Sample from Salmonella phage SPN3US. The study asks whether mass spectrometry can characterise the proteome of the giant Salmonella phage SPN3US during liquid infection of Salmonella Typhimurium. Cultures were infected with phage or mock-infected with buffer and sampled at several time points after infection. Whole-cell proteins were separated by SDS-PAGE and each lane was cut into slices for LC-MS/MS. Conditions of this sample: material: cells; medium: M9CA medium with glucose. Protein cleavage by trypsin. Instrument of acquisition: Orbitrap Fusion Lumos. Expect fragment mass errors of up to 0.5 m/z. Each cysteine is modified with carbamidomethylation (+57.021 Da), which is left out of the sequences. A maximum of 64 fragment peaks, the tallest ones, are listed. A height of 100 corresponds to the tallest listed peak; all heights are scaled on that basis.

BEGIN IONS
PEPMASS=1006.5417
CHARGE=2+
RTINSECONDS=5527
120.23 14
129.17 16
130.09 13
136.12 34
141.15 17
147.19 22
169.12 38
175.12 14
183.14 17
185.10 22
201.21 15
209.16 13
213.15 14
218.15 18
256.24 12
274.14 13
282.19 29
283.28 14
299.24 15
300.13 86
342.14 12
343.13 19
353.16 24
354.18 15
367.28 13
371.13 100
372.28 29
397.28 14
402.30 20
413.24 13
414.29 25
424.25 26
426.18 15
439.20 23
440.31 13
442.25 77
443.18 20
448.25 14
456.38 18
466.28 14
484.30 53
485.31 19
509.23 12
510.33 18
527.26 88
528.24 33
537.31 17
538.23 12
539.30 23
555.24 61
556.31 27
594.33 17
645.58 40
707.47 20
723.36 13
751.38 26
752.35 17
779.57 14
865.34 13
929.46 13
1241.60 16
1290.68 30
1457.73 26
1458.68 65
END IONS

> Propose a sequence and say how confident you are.
* APSDALPAPVTQIYADALAK (confident, 99%)

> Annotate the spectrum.
371.13: b(4), 527.26: a(6), 442.25: b(5), 555.24: b(6), 645.58: y(12)^2+, 169.12: b(2), 136.12: imm(Y), 372.28: b(4) 13C, 556.31: b(6) 13C, 424.25: b(5)-H2O, 1457.73: y(14), 751.38: y(7), 353.16: b(4)-H2O, 147.19: y(1), 402.30: y(4), 443.18: b(5) 13C, 343.13: a(4), 218.15: y(2), 537.31: b(6)-H2O, 141.15: a(2), 129.17: y(1)-H2O, 723.36: b(8), 256.24: b(3)

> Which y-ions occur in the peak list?
y1, y2, y4, y7, y12 and y14.